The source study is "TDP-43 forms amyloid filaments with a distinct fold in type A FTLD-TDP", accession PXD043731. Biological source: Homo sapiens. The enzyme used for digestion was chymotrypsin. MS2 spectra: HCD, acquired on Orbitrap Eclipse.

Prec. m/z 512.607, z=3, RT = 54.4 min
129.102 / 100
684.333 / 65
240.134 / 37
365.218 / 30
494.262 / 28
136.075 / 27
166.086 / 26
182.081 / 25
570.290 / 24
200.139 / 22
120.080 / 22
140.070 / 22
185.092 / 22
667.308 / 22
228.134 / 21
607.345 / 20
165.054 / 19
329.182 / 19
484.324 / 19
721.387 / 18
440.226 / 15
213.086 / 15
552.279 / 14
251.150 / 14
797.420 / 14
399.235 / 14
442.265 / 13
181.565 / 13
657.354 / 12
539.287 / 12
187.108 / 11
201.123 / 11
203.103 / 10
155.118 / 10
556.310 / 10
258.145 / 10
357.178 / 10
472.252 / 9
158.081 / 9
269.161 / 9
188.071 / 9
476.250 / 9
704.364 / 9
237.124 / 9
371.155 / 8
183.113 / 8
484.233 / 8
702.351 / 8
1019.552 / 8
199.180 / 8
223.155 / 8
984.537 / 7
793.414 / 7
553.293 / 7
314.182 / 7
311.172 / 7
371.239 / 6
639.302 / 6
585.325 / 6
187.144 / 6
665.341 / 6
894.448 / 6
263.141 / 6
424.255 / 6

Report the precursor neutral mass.
1534.799 Da. Working: subtract the proton mass 1.00728 from the m/z, then multiply by 3.

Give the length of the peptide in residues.
Residue count: 14.

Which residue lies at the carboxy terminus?
Residue: phenylalanine (F).

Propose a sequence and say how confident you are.
* ETSAKANINIEKAF [99%]

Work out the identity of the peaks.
{"166.086": "y1", "237.124": "y2", "365.218": "y3", "183.113": "y3^2", "494.262": "y4", "607.345": "y5", "721.387": "y6", "1019.552": "y9", "476.250": "y4-H2O", "704.364": "y6-NH3", "213.086": "b2-H2O", "371.155": "b4-H2O", "570.290": "b6-H2O", "684.333": "b7-H2O", "797.420": "b8-H2O", "203.103": "a2", "311.172": "EKA-H2O internal", "314.182": "KAN internal", "329.182": "EKA internal", "357.178": "NIE internal", "442.265": "IEKA internal", "120.080": "F immonium"}

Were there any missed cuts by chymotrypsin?
Zero.

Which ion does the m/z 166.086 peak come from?
m/z 166.086 is y1: the last residue (F), charge 1+.

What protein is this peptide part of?
Ras-related protein Rab-10 (RAB10, P61026), residues 150 to 163.

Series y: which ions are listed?
y1, y2, y3, y4, y5, y6 and y9.